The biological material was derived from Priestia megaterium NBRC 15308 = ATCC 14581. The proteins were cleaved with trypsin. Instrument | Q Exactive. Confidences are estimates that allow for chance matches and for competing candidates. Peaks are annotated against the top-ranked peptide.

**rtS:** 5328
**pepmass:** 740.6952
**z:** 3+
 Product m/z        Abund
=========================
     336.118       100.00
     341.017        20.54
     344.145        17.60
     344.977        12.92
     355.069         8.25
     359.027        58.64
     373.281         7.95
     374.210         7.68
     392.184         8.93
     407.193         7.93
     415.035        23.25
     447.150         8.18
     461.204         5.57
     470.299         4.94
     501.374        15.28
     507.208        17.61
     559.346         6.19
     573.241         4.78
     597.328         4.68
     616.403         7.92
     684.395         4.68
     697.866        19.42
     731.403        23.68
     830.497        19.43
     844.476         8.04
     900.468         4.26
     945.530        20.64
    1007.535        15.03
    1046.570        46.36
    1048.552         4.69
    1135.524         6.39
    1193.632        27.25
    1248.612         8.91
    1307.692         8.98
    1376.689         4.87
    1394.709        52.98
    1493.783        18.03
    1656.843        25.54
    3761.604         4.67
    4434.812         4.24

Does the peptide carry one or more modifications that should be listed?
None.

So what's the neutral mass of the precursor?
2219.064 Da = 3 × (m/z − 1.00728).

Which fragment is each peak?
373.28: y3; 501.37: y4; 616.40: y5; 830.50: y7; 945.53: y8; 1046.57: y9; 1193.63: y10; 597.33: y10^2; 1307.69: y11; 1394.71: y12; 697.87: y12^2; 1493.78: y13; 1656.84: y14; 336.12: b3; 1376.69: y12-18; 344.15: int(DVE); 392.18: int(VEY); 470.30: int(DKLI); 507.21: int(YDVE)

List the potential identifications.
1) GYDVEYVSNFTDVDDKLIK (confident)